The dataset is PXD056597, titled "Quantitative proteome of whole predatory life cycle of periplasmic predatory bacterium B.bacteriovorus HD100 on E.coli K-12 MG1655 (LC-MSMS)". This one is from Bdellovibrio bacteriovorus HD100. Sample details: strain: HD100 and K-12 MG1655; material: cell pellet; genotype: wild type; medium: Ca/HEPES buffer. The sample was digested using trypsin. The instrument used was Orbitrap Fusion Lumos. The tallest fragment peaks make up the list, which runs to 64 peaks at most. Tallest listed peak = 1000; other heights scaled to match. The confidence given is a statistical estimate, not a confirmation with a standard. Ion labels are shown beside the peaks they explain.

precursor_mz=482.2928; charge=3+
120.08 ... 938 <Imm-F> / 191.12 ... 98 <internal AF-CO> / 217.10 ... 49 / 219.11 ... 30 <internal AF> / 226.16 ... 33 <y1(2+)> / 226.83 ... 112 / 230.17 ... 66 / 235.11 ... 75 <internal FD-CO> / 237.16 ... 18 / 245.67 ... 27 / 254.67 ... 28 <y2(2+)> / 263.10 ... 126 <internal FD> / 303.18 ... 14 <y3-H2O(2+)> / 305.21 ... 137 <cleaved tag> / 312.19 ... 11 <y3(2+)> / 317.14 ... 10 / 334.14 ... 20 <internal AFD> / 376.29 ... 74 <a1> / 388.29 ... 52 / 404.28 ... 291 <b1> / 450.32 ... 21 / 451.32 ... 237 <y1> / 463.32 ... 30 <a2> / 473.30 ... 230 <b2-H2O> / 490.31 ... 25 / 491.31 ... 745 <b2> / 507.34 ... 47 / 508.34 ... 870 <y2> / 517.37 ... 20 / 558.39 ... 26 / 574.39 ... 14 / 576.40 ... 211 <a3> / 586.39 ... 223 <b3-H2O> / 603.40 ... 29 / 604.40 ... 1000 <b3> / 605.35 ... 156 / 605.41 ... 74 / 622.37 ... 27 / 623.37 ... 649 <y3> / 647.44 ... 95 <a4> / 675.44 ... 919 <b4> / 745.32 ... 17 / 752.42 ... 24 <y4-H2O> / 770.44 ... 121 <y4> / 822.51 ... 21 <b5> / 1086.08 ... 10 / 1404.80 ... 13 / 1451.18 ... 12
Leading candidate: [TMTpro]-VSLAFDGK[TMTpro] (0.99)
Modifications: a TMTpro tag on the N-terminus and a TMTpro tag on K8 | Elemental formula: C54[13C]14H111N11[15N]4O18 | Calculated mass: 1443.8583 Da | Precursor error: -1.2 ppm | Bond coverage: 7 of 7 | Neutral mass: 1443.857 Da | Order taken from the database: none